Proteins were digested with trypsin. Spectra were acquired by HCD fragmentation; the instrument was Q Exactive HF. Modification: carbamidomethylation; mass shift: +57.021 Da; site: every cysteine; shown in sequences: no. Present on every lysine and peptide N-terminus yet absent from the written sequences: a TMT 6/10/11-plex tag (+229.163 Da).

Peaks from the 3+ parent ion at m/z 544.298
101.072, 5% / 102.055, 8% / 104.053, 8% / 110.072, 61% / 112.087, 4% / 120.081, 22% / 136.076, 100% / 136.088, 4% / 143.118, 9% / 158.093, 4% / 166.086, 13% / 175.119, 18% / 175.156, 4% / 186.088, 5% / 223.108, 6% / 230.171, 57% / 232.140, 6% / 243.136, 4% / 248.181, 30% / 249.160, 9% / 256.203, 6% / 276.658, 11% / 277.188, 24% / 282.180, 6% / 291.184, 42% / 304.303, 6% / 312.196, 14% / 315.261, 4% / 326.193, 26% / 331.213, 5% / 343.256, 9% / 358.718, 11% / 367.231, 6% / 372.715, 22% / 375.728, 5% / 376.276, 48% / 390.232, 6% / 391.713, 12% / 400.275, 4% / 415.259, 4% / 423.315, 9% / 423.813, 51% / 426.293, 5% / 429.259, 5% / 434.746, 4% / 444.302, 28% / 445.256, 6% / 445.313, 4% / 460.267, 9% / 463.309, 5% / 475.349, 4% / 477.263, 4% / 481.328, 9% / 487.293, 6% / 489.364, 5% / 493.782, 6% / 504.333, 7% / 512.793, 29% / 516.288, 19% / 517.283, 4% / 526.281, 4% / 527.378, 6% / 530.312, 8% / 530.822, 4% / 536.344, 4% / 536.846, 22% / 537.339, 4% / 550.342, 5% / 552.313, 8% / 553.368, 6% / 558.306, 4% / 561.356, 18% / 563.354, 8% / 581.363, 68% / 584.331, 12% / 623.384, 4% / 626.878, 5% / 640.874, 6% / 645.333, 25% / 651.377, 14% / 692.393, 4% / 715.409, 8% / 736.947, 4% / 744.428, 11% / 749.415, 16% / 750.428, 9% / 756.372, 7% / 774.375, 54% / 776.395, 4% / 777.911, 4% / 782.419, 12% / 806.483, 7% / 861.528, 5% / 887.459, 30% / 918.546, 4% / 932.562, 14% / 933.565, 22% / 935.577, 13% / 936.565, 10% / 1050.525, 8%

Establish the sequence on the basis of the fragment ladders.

A precursor at m/z 544.298 with charge 3+ means a neutral mass of 1629.872 Da.

y series (read from the C-terminus; start 19.018, water plus a proton):
y1 175.119: +156.101 = R
y2 232.140: +57.021 = G
y3 331.213: +99.073 = V
y4 445.256: +114.043 = N
y5 516.288: +71.032 = A
y6 645.333: +129.045 = E
y7 774.375: +129.042 = E
y8 887.459: +113.084 = L/I
y9 1050.525: +163.066 = Y
The gap from the last y ion to the whole peptide (MH+) is 580.35, which corresponds to unidentified residues

b series (read from the N-terminus; start 1.007, a proton):
b1 343.256: +342.249 = L/I with the terminal +229.16
b2 444.302: +101.046 = T
b3 581.363: +137.061 = H
b4 744.428: +163.065 = Y

The spectrum is assigned to LTHYIEEANVGR, calculated mass 1629.868 Da. The steps do not tell L from I, so the letters chosen there are not shown by the ladders.

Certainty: almost certain, 99%
Peak labels: {"102.055": "imm(E)", "110.072": "imm(H)", "112.087": "imm(R-NH3)", "136.076": "imm(Y)", "158.093": "y1-NH3", "175.119": "y1", "186.088": "internal AN", "230.171": "tag ion", "232.140": "y2", "243.136": "internal IE", "282.180": "b3-H2O++", "291.184": "b3++", "315.261": "a1", "331.213": "y3", "343.256": "b1", "372.715": "b4++", "426.293": "b2-H2O", "429.259": "b5++", "444.302": "b2", "445.256": "y4", "493.782": "b6++", "516.288": "y5", "553.368": "a3", "558.306": "b7++", "563.354": "b3-H2O", "581.363": "b3", "645.333": "y6", "744.428": "b4", "756.372": "y7-H2O", "774.375": "y7", "887.459": "y8", "1050.525": "y9"}